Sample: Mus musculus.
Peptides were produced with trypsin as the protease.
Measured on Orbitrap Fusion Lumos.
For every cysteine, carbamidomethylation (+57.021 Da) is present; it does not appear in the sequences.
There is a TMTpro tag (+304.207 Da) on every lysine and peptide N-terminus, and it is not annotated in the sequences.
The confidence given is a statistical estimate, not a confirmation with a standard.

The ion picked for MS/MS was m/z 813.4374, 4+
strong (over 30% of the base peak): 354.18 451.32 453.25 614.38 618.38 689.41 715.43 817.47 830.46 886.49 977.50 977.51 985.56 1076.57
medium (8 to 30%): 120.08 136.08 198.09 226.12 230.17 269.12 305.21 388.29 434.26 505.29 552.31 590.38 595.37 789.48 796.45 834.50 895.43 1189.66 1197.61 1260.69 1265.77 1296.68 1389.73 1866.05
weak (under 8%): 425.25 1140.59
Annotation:
y1+	451.32
y2+	614.38
y3+	715.43
y4+	830.46
y6+	1140.59
y7+	1197.61
y8+	1296.68
b1+	434.26
b2+	505.29
b3+	618.38
b4+	689.41
b5+	817.47
b6+	977.50
b7+	1076.57
b8+	1189.66
b9+	1260.69
b10+	1389.73
a3+	590.38
a5+	789.48
int(PQ)	226.12
int(PQQ)	354.18
int(PQQV)	453.25
int(PQQVV)	552.31
Imm-F	120.08
Imm-Y	136.08
whole tag	305.21
Peptide call: EALAQCVLAEIPQQVVGYFN(deam)TYK
Assignment confidence: firm
Modifications: deamidation on N20; Mass error: -1.1 ppm; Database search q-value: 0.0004; Observed mass: 3249.720 Da